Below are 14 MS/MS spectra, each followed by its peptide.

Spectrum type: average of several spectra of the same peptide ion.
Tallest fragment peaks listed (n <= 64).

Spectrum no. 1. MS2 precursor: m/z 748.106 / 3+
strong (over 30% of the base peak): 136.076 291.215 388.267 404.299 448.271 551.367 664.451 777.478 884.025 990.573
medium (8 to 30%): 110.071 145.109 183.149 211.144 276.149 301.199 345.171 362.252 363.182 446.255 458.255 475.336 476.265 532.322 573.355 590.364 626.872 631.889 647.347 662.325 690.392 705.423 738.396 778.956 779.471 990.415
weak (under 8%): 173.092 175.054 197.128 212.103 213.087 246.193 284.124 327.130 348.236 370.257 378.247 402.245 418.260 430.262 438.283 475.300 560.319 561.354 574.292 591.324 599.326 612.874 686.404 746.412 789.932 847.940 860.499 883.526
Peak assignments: 291.215 y1, 404.299 y2, 884.025 y12^2, 448.271 a3, 777.478 internal-PLFFK[+144.1021], 990.573 y7, 551.367 y3, 664.451 y4, 458.255 b3-18, 476.265 b3, 145.109 cleaved tag, 626.872 b8^2, 363.182 b2, 779.471 y5, 631.889 y8^2, 778.956 y10^2, 183.149 internal-IP-28, 345.171 b2-18, 211.144 internal-IP, 276.149 b1, 705.423 y9^2, 686.404 b5, 327.130 internal-PND, 599.326 internal-K[+144.1021]PND, 212.103 internal-PN, 370.257 internal-K[+144.1021]P, 789.932 b11^2
Match: [+144.1021]-MSIPLFFK[+144.1021]PNDIFLK[+144.1021], very high

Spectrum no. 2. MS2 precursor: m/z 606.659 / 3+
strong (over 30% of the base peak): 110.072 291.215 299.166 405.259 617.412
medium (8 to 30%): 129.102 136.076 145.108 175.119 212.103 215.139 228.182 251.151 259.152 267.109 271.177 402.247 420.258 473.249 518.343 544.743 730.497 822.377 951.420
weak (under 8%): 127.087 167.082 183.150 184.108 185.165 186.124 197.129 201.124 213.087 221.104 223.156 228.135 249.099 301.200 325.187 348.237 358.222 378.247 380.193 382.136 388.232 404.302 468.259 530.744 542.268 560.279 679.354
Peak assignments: 110.072 immonium H, 291.215 y1, 617.412 y4, 405.259 y2, 518.343 y3, 951.420 b7, 822.377 b6, 544.743 b8^2, 145.108 cleaved tag, 473.249 b3, 267.109 internal-EH, 730.497 y5, 251.151 internal-HI, 259.152 b1, 249.099 internal-EH-18, 223.156 internal-HI-28, 388.232 y2-17, 560.279 b4, 380.193 internal-EHI, 358.222 b2, 542.268 b4-18, 228.135 internal-IN, 382.136 internal-DEH
Match: [+144.1021]-NVDSFDEHIVINK[+144.1021], very high

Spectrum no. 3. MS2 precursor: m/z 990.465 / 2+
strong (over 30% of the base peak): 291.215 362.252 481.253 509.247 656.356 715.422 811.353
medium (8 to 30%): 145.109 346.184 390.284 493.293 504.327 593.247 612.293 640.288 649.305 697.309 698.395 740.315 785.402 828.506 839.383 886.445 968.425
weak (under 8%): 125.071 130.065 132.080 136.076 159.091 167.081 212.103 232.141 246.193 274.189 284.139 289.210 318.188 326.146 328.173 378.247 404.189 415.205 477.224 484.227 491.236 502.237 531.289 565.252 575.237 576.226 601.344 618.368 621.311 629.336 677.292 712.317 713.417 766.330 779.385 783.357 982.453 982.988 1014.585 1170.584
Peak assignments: 481.253 a3, 509.247 b3, 291.215 y1, 362.252 y2, 811.353 b6, 656.356 y4, 493.293 y3, 640.288 b4, 697.309 b5, 612.293 a4, 346.184 b2, 145.109 cleaved tag, 886.445 y6, 785.402 y5, 783.357 a6, 136.076 immonium Y, 284.139 internal-PW, 159.091 immonium W, 212.103 internal-NP, 232.141 b1, 491.236 b3-18, 677.292 internal-PWTEY, 274.189 y1-17, 318.188 a2, 328.173 b2-18
Match: [+144.1021]-SNYMGNPWTEYMAK[+144.1021], very high

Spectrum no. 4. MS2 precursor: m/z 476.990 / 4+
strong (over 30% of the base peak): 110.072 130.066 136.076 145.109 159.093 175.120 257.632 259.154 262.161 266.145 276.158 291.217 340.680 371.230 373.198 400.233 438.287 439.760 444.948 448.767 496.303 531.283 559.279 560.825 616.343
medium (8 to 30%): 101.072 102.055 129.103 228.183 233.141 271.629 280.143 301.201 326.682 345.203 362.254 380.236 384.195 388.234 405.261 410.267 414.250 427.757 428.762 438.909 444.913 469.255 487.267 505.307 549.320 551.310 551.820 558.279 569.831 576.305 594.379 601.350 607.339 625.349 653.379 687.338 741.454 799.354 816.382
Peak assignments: 159.093 immonium W, 400.233 y3, 110.072 immonium H, 439.760 y6-98^2, 373.198 b2, 175.120 y1, 560.825 y8-98^2, 371.230 y5-98^2, 559.279 b3, 145.109 cleaved tag, 496.303 y7-98^2, 531.283 a3, 259.154 b1, 816.382 b5, 469.255 y4-98, 102.055 immonium E, 687.338 b4, 101.072 immonium Q, 410.267 internal-HK[+144.1021], 741.454 y5-98, 345.203 a2, 799.354 b5-17
Match: [+144.1021]-NNWQEIHK[+144.1021]S[+79.9663]PQR, very high

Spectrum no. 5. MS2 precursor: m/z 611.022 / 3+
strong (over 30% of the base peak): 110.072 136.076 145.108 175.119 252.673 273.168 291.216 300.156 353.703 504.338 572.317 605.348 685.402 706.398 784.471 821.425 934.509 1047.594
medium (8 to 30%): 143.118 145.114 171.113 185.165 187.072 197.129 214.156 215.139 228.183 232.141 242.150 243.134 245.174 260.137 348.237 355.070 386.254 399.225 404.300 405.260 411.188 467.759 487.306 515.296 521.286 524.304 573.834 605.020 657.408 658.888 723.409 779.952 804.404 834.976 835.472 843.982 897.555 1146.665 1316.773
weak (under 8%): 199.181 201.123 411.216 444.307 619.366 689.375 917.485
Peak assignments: 252.673 y3^2, 685.402 b5, 353.703 y5^2, 572.317 b4, 784.471 b6, 504.338 y3, 821.425 y6, 934.509 y7, 145.108 cleaved tag, 706.398 y5, 175.119 y1, 605.348 p-17^3, 273.168 b1, 1047.594 y8, 300.156 internal-LEG, 1146.665 y9, 515.296 b3, 467.759 y7^2, 657.408 a5, 524.304 y8^2, 386.254 b2, 573.834 y9^2, 658.888 y11^2, 779.952 y13^2, 143.118 internal-GI-28, 215.139 internal-LE-28, 245.174 a1, 723.409 y12^2, 187.072 internal-EG, 897.555 b7, 605.020 p-18^3, 243.134 internal-LE, 399.225 internal-EGIV, 804.404 y6-17, 1316.773 y11, 171.113 internal-GI, 689.375 y5-17, 619.366 y4, 917.485 y7-17, 411.216 y6^2
Match: [+144.1021]-QLEGIVILDSDGK[+144.1021]R, very high

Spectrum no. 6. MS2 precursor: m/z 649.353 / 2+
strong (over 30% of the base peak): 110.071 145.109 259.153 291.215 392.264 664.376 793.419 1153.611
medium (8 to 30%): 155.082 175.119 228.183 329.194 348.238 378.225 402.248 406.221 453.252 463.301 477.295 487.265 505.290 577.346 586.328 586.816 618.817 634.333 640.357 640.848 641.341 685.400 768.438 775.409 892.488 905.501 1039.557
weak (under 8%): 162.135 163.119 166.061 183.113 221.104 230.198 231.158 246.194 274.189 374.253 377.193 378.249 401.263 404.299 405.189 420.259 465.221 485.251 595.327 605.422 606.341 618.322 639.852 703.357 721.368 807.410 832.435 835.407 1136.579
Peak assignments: 291.215 y1, 145.109 cleaved tag, 793.419 y6, 664.376 y5, 392.264 y2, 259.153 b1, 406.221 b2, 505.290 b3, 634.333 b4, 892.488 y7, 463.301 y3, 640.848 p-17^2, 1039.557 y8, 577.346 y4, 477.295 a3, 775.409 y6-18, 641.341 p-17^2+i, 378.225 a2, 231.158 a1, 835.407 b6, 606.341 a4, 721.368 b5, 374.253 y2-18, 703.357 b5-18, 807.410 a6, 274.189 y1-17
Match: [+144.1021]-NFVESNATK[+144.1021], very high

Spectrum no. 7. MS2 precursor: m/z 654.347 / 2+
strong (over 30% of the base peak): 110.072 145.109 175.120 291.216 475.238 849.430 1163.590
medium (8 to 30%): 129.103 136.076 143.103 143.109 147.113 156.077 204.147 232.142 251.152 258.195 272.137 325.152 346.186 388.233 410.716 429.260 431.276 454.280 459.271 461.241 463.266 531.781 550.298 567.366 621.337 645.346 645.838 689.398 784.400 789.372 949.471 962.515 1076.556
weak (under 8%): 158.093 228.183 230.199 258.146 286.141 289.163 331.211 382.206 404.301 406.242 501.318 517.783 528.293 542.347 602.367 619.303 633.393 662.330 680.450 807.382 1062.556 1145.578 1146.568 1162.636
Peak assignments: 145.109 cleaved tag, 849.430 y7, 175.120 y1, 346.186 b2, 232.142 b1, 689.398 y6, 431.276 a3, 1076.556 y9, 459.271 b3, 962.515 y8, 272.137 y2-17, 645.838 p-17^2, 388.233 y3, 789.372 b6-18, 204.147 a1, 645.346 p-18^2, 602.367 y5, 289.163 y2, 807.382 b6, 619.303 b4, 501.318 y4, 158.093 y1-17
Match: [+144.1021]-SNLC[+57.0215]STIVNR, very high

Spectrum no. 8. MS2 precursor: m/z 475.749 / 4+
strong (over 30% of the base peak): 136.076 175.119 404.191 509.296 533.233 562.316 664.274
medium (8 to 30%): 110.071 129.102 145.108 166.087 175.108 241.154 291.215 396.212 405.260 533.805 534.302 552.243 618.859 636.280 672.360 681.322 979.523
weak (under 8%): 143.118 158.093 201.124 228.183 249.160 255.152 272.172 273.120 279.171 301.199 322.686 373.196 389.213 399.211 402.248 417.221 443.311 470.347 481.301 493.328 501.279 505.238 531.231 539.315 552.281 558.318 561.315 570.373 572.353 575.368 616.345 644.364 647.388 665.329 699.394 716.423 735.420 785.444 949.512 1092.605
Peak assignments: 562.316 y8^2, 533.233 b4, 404.191 b3, 136.076 immonium Y, 175.119 y1, 664.274 b5, 618.859 y9^2, 145.108 cleaved tag, 636.280 a5, 533.805 y7^2, 681.322 y5, 505.238 a4, 443.311 internal-GLK[+144.1021], 402.248 internal-K[+144.1021]E, 572.353 internal-GLK[+144.1021]E, 552.281 y4, 389.213 y3, 273.120 y2-17, 158.093 y1-17
Match: [+144.1021]-SGDEMIGLK[+144.1021]EYVDR, very high

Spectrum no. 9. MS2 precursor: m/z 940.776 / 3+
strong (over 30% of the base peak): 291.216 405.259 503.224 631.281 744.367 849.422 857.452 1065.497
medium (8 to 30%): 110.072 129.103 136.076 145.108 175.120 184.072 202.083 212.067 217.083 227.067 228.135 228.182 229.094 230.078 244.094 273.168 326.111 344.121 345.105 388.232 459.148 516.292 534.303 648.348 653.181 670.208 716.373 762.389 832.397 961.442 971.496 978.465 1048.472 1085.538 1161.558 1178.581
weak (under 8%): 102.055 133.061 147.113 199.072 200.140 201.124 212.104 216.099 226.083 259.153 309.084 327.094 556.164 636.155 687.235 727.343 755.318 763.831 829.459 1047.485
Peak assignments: 744.367 b5, 631.281 b4, 857.452 b6, 291.216 y1, 503.224 b3, 1065.497 y8, 405.259 y2, 849.422 y6, 1178.581 y9, 229.094 internal-NN, 971.496 b7, 648.348 y4, 145.108 cleaved tag, 534.303 y3, 230.078 internal-ND, 978.465 y7, 762.389 y5, 716.373 a5, 1048.472 y8-17, 516.292 y3-18, 244.094 internal-DQ, 184.072 internal-SN-18, 1161.558 y9-17, 832.397 y6-17, 228.135 internal-LN, 345.105 internal-NDD, 388.232 y2-17, 202.083 internal-SN, 1085.538 b8, 459.148 internal-NNDD, 344.121 internal-NND, 217.083 internal-SE, 961.442 y7-17, 273.168 b1, 216.099 internal-DQ-28, 102.055 immonium E, 1047.485 y8-18, 199.072 internal-SE-18, 200.140 internal-LN-28, 727.343 b5-17, 201.124 internal-LS, 829.459 a6
Match: [+144.1021]-QDDQLLNNNNDDVLSESNNENK[+144.1021], very high

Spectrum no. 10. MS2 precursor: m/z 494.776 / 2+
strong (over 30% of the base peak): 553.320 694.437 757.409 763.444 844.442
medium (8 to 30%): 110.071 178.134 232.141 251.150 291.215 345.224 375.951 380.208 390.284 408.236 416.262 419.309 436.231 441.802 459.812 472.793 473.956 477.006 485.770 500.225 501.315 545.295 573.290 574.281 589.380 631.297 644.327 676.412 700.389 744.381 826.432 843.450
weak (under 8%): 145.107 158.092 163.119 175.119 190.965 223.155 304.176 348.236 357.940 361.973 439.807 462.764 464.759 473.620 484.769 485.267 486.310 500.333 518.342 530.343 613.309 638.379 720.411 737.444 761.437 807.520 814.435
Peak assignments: 553.320 y5, 757.409 b6, 408.236 a3, 416.262 y4, 485.770 p-18^2, 110.071 immonium H, 436.231 b3, 573.290 b4, 545.295 a4, 644.327 b5, 345.224 y3, 700.389 y6, 232.141 b1, 175.119 y1, 145.107 cleaved tag, 158.092 y1-17, 814.435 b7
Match: [+144.1021]-SGFHALGR, very high

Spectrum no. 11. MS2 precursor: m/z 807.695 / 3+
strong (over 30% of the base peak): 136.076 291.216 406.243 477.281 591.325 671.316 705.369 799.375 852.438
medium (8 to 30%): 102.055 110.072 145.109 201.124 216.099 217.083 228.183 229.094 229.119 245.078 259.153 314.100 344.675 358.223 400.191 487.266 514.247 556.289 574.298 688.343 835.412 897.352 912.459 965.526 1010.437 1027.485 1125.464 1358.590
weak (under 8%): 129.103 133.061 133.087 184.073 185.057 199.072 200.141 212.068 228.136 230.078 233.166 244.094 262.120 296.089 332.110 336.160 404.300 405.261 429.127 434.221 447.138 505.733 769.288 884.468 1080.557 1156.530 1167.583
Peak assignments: 291.216 y1, 799.375 b6-98, 705.369 y5, 852.438 y6, 671.316 b5-98, 406.243 y2, 477.281 y3, 591.325 y4, 245.078 internal-DE, 487.266 b3, 1027.485 b8-98, 912.459 b7-98, 897.352 b6, 688.343 y5-17, 344.675 y5-17^2, 1358.590 b11-98, 358.223 b2, 145.109 cleaved tag, 1010.437 b7, 835.412 y6-17, 229.094 internal-NN, 102.055 immonium E, 217.083 internal-ES, 259.153 b1, 229.119 internal-VE, 556.289 b4-98, 314.100 internal-DES-18, 965.526 y7, 201.124 internal-VE-28, 216.099 internal-DQ-28, 1125.464 b8, 574.298 y4-17, 332.110 internal-DES, 262.120 internal-FN, 447.138 internal-DESD, 1167.583 y9, 769.288 b5, 1080.557 y8, 1156.530 b9-98, 199.072 internal-ES-18, 244.094 internal-DQ
Match: [+144.1021]-NVES[+79.9663]DQLDESDLFNNADK[+144.1021], very high

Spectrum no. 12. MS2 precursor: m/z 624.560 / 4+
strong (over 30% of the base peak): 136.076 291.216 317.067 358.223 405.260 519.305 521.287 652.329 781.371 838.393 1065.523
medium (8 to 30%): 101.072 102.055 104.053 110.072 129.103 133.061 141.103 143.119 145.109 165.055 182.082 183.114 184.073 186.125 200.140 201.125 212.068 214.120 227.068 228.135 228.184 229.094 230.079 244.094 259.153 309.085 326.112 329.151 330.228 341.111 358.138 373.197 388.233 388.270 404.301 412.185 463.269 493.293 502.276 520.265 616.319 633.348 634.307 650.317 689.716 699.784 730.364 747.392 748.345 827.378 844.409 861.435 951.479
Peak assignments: 291.216 y1, 136.076 immonium Y, 838.393 b6, 521.287 b3, 652.329 b4, 405.260 y2, 358.223 b2, 519.305 y3, 781.371 b5, 1065.523 b8, 200.140 internal-LN-28, 145.109 cleaved tag, 259.153 b1, 228.135 internal-LN, 329.151 internal-DNV, 861.435 y6, 229.094 internal-NN, 102.055 immonium E, 844.409 y6-17, 230.079 internal-DN, 186.125 internal-NV-28, 493.293 a3, 951.479 b7, 633.348 y4, 747.392 y5, 244.094 internal-QD, 616.319 y4-17, 730.364 y5-17, 388.233 y2-17, 104.053 immonium M, 502.276 y3-17, 101.072 immonium Q, 330.228 a2, 358.138 internal-QDN, 214.120 internal-NV, 650.317 y10-18^2
Match: [+144.1021]-NVYMEGLNIQDNVNNNNNK[+144.1021], very high

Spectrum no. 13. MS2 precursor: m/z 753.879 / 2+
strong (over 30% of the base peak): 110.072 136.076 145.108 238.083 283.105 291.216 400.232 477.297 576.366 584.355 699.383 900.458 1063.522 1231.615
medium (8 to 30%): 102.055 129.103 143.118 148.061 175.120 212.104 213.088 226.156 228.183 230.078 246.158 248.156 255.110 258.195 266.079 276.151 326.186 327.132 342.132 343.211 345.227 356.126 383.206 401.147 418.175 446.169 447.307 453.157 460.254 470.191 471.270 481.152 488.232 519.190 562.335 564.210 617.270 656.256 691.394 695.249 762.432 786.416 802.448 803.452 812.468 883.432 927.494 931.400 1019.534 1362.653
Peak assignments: 291.216 y1, 145.108 cleaved tag, 477.297 y2, 1231.615 y9, 576.366 y3, 248.156 a1, 276.151 b1, 656.256 internal-PDEQAD, 691.394 y4, 762.432 y5, 931.400 b7, 488.232 b3, 1019.534 y7, 342.132 internal-PDE, 470.191 internal-PDEQ, 102.055 immonium E, 617.270 b4
Match: [+144.1021]-MPDEQADVWK[+144.1021], very high

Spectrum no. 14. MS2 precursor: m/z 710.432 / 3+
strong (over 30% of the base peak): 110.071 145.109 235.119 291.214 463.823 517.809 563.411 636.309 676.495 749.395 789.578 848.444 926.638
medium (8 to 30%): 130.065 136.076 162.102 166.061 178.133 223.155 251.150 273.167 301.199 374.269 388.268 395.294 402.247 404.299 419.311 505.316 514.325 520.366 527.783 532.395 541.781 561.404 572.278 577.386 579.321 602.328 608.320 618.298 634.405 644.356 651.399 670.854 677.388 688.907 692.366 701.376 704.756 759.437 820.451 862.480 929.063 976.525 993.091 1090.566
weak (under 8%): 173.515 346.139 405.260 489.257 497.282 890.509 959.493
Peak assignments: 676.495 y3, 563.411 y2, 291.214 y1, 636.309 b4, 749.395 b5, 789.578 y4, 463.823 y5^2, 926.638 y5, 110.071 immonium H, 145.109 cleaved tag, 862.480 b6, 395.294 y4^2, 976.525 b7, 670.854 b10^2, 704.756 p-17^3, 929.063 y13^2, 608.320 a4, 618.298 b4-18, 251.150 internal-IH, 577.386 y7^2, 273.167 b1, 634.405 y8^2, 520.366 y6^2, 1090.566 b8, 223.155 internal-IH-28, 959.493 b7-17, 489.257 b3-18
Match: [+144.1021]-QFSELINNIHIIK[+144.1021]K[+144.1021], very high

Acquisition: The sample was taken from Plasmodium falciparum. Precursors were fragmented using HCD.